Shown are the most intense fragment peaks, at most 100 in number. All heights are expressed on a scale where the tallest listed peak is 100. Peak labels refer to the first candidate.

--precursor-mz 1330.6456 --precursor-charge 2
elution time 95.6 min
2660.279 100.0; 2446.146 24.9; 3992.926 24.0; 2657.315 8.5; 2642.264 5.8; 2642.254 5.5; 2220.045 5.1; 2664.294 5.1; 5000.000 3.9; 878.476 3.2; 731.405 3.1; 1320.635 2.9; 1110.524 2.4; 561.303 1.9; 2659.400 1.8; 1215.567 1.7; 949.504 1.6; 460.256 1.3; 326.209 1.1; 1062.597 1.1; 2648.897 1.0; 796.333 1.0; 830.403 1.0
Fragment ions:
460.26 y4
561.30 y5 +T
731.41 y7 +GL
878.48 y8 +F
949.50 y9 +A
1062.60 y10 +L
2220.05 y20
1110.52 y20++
2446.15 y22 +PE
2660.28 prec
Top hit: TLPEPVDEENDMLDLAFGLTPTSR
Probability correct: 90%
PTMs: none | Elemental formula: C115H182N28O42S | Mass error: +3.0 ppm | Matched intensity: 70% | Bonds covered: 8 of 23 | Residues whose order the peaks leave open: T1-L2, P3-E4, P5-D14, G18-L19, P21-R24

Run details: The sample comes from Adineta vaga. Experimental condition: material: whole animal soluble protein extract. Peptides were generated by digestion with trypsin. Measured on timsTOF Pro.